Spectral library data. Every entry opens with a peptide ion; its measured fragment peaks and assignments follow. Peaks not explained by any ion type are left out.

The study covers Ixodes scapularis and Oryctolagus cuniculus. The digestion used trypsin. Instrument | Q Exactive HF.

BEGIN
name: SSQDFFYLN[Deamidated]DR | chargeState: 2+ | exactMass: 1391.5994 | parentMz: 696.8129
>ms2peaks
101.072 ... 44 (Q immonium)
120.082 ... 61 (F immonium)
136.077 ... 17 (Y immonium)
147.078 ... 13 (a2+)
157.062 ... 6 (b2-H2O+)
175.072 ... 9 (b2+)
175.120 ... 35 (y1+)
198.089 ... 4 (internal-SQ-H2O)
216.100 ... 9 (internal-SQ)
235.109 ... 24 (internal-DF-CO)
244.094 ... 21 (internal-QD)
263.105 ... 9 (internal-DF)
273.121 ... 3 (y2-NH3+)
285.121 ... 7 (b3-H2O+)
290.148 ... 100 (y2+)
311.142 ... 3 (internal-FY)
331.127 ... 8 (internal-SQD)
387.168 ... 4 (y3-H2O+)
388.150 ... 4 (y3-NH3+)
391.163 ... 4 (internal-QDF)
400.148 ... 5 (b4-H2O+)
405.176 ... 39 (y3+)
418.159 ... 11 (b4+)
518.261 ... 29 (y4+)
600.772 ... 7 (y9-H2O++)
681.326 ... 41 (y5+)
828.396 ... 27 (y6+)
975.461 ... 12 (y7+)
1090.489 ... 11 (y8+)
END
Match confidence: high

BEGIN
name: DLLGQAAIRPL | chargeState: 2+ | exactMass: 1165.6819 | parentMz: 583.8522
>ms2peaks
84.045 ... 3 (Q-NH3 immonium)
86.097 ... 53 (L/I immonium)
88.040 ... 2 (a1+)
101.072 ... 8 (Q immonium)
143.119 ... 2 (internal-LG-CO)
171.114 ... 7 (internal-LG)
186.089 ... 5 (internal-GQ)
199.182 ... 2 (internal-LL-CO)
201.125 ... 100 (a2+)
227.177 ... 2 (internal-LL)
229.120 ... 83 (b2+)
229.155 ... 30 (y2+)
254.164 ... 3 (internal-RP)
257.126 ... 4 (internal-GQA)
270.194 ... 2 (internal-IR)
299.173 ... 9 (internal-LGQ)
324.194 ... 3 (b3-H2O+)
341.231 ... 4 (internal-AIR)
342.204 ... 9 (b3+)
367.245 ... 3 (y3-H2O+)
368.231 ... 2 (y3-NH3+)
370.211 ... 3 (internal-LGQA)
385.258 ... 31 (y3+)
399.226 ... 5 (b4+)
412.269 ... 4 (internal-AAIR)
498.344 ... 20 (y4+)
569.381 ... 31 (y5+)
598.326 ... 2 (b6+)
640.418 ... 35 (y6+)
751.454 ... 2 (y7-NH3+)
768.478 ... 6 (y7+)
808.474 ... 3 (y8-NH3+)
825.500 ... 27 (y8+)
938.576 ... 5 (y9+)
END
Match confidence: high

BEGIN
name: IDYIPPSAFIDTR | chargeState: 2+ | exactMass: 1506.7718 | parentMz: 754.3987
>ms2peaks
120.082 ... 4 (F immonium)
136.077 ... 100 (Y immonium)
175.120 ... 4 (y1+)
183.150 ... 1 (internal-IP-CO)
185.094 ... 1 (internal-PS)
195.114 ... 1 (internal-PP)
201.125 ... 4 (a2+)
211.146 ... 1 (internal-IP)
229.120 ... 23 (b2+)
251.104 ... 2 (internal-DY-CO)
256.131 ... 1 (internal-PSA)
259.141 ... 1 (y2-NH3+)
276.168 ... 60 (y2+)
279.099 ... 5 (internal-DY)
282.147 ... 1 (internal-PPS)
353.185 ... 1 (y6-NH3++)
364.189 ... 4 (a3+)
374.172 ... 2 (b3-H2O+)
391.198 ... 1 (y3+)
392.184 ... 66 (b3+)
453.741 ... 5 (y8++)
477.274 ... 10 (a4+)
489.239 ... 2 (internal-DYIP)
500.258 ... 1 (internal-PPSAF)
502.268 ... 26 (y9++)
504.284 ... 1 (y4+)
505.272 ... 3 (b4+)
613.342 ... 1 (internal-PPSAFI)
631.313 ... 2 (internal-PSAFID)
651.348 ... 2 (y5+)
722.389 ... 2 (y6+)
809.421 ... 7 (y7+)
906.474 ... 13 (y8+)
985.517 ... 2 (y9-H2O+)
1003.528 ... 61 (y9+)
1116.614 ... 2 (y10+)
END
Match confidence: high